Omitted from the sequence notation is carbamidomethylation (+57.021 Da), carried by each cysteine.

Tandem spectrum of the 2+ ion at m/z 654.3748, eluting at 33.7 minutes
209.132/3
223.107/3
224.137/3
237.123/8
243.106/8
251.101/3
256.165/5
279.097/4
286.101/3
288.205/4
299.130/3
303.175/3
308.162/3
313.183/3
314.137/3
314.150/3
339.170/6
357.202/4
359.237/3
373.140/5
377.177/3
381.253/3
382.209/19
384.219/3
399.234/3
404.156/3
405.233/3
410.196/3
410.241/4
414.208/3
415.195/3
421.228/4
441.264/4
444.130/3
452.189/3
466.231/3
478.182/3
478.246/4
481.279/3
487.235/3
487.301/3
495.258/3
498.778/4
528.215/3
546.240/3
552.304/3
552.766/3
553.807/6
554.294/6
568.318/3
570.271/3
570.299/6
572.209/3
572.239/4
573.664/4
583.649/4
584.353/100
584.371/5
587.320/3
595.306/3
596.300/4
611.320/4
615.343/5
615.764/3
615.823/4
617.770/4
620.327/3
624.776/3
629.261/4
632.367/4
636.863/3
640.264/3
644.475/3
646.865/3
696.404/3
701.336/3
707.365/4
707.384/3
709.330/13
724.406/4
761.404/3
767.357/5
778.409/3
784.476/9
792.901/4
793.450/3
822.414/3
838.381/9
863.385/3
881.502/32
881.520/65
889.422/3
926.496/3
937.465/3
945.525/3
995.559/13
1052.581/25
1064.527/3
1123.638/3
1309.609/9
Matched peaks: y2 +LR (288.205), y3 +A (359.237), y4 +Q (487.301), y5 +P (584.353), y7 +SI (784.476), y8 +P (881.520), y8 2+ (441.264), y9 +N (995.559), y10 +G (1052.581), y11 +A (1123.638), b3 +ALA (256.165), b4 +G (313.183), b7 +NPS (611.320), b8 +I (724.406), y7-NH3 2+ (384.219), y11-NH3 2+ (553.807), b5-NH3 (410.196), b8-NH3 (707.365), a8 (696.404), internal-IPQA (410.241)
Peptide call: ALAGNPSIPQALR
Confidence: very high
Mods: none; Elemental formula: C57H98N18O17; Monoisotopic mass: 1306.7357 Da; Share of listed intensity explained: 44%; Bond coverage: 10 of 12; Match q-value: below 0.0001; Organism: Caulobacter vibrioides; Observed mass: 1306.735 Da; Order not fixed by the main ion series: A1-L2, L12-R13

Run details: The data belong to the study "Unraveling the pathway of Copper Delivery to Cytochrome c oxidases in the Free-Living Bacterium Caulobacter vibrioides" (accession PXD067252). The biological source of the sample is Caulobacter vibrioides NA1000. Enzyme: trypsin. Data were collected on timsTOF Pro.